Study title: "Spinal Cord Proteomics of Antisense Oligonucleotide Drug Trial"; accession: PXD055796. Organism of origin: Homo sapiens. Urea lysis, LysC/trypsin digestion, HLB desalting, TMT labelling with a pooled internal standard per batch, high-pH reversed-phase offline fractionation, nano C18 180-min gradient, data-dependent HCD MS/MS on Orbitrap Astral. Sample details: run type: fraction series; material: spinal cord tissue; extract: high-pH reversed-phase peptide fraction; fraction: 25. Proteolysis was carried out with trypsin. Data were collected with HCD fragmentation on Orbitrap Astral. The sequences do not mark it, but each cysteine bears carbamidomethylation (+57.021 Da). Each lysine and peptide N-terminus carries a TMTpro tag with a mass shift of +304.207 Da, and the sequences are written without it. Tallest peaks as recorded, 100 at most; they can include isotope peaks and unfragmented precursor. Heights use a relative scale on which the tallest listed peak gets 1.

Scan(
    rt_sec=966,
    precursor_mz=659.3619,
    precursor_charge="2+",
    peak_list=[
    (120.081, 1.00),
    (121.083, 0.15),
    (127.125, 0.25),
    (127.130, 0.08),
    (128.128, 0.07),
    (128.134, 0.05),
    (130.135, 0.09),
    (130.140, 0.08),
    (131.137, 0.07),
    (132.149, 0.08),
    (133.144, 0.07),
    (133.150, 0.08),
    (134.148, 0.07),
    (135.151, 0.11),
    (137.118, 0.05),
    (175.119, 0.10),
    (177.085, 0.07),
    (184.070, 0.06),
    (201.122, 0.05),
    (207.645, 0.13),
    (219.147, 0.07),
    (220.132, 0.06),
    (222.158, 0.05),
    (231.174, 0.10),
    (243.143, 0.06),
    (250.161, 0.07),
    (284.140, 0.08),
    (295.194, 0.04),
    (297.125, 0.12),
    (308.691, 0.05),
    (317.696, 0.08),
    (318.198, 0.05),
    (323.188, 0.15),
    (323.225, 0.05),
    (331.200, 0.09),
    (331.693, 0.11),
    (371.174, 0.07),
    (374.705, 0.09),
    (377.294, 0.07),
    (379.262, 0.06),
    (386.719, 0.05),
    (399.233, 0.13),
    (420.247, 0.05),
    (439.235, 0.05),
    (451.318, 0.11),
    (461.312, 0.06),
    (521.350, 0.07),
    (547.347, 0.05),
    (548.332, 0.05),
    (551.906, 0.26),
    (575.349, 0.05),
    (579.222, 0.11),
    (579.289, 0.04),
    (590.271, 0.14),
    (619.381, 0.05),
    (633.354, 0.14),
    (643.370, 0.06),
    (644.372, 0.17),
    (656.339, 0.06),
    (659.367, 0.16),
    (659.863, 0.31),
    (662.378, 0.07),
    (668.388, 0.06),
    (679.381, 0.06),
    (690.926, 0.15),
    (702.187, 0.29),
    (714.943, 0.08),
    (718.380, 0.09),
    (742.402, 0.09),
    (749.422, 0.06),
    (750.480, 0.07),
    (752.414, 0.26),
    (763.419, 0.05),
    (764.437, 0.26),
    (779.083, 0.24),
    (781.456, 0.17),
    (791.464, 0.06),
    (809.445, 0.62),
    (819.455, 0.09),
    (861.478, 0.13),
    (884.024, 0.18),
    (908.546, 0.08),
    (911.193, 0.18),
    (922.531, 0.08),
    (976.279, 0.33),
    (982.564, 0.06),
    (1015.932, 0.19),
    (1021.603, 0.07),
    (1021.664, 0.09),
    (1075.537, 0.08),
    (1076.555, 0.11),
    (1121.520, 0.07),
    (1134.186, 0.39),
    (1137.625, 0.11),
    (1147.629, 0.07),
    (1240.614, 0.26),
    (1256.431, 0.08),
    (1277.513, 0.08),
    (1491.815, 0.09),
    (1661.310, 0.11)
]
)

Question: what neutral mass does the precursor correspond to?
Taking the proton mass 1.00728 off the m/z and then multiplying by 2 gives 1316.709 Da.

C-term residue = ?
The residue is methionine (M).

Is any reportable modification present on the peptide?
None to report.

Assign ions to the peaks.
120.081 = immonium F, 809.445 = b5, 127.125 = reporter ion, 644.372 = b4-H2O, 781.456 = a5, 659.367 = precursor^2, 121.083 = immonium F iso1, 297.125 = y2, 135.151 = reporter ion, 130.135 = reporter ion, 922.531 = b6, 133.150 = reporter ion, 127.130 = reporter ion, 132.149 = reporter ion, 130.140 = reporter ion, 133.144 = reporter ion, 131.137 = reporter ion, 1021.603 = b7, 128.128 = reporter ion, 134.148 = reporter ion, 662.378 = b4, 461.312 = b2, 656.339 = y5, 575.349 = b3, 547.347 = a3, 128.134 = reporter ion

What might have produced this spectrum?
1. GVNSFLVFM | 0.98

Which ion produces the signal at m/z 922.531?
You are looking at b6 at m/z 922.531, which corresponds to the first 6 residues (GVNSFL), charge 1+.